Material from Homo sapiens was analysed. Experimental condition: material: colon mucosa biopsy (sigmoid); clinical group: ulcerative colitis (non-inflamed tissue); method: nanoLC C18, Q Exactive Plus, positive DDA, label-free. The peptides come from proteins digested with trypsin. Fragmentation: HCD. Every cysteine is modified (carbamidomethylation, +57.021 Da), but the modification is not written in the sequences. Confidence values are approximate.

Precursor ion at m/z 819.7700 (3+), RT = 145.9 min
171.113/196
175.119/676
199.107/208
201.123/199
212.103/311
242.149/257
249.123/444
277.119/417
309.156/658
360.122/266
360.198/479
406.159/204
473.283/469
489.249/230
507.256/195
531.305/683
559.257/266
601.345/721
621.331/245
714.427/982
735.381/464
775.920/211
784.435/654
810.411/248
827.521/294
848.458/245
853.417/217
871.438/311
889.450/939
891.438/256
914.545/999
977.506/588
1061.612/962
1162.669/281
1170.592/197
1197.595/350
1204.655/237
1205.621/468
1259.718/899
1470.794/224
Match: KTTPMTTQPPNPTFSLLQIGQR as its M+1 isotope (confidence 0.90)
Molecular formula: C108H178N30O33S
Calculated monoisotopic mass: 2455.2893 Da
Matched intensity: 76%
Taxon: Homo sapiens
Explained peaks:
171.113/196 "internal-IG"
175.119/676 "y1"
199.107/208 "internal-TP"
201.123/199 "internal-SL"
212.103/311 "internal-PN"
242.149/257 "internal-LQ"
249.123/444 "internal-TF"
277.119/417 "?"
309.156/658 "internal-PPN"
360.122/266 "?"
360.198/479 "y3"
406.159/204 "?"
473.283/469 "y4"
489.249/230 "?"
507.256/195 "internal-PPNPT"
531.305/683 "y9(2+)"
559.257/266 "internal-PMTTQ"
601.345/721 "y5"
621.331/245 "?"
714.427/982 "y6"
735.381/464 "?"
775.920/211 "y14-17(2+)"
784.435/654 "y14(2+)"
810.411/248 "?"
827.521/294 "y7"
848.458/245 "y15(2+)"
853.417/217 "?"
871.438/311 "b8-18"
889.450/939 "b8"
891.438/256 "?"
914.545/999 "y8"
977.506/588 "?"
1061.612/962 "y9"
1162.669/281 "y10"
1170.592/197 "?"
1197.595/350 "b11"
1204.655/237 "?"
1205.621/468 "?"
1259.718/899 "y11"
1470.794/224 "y13"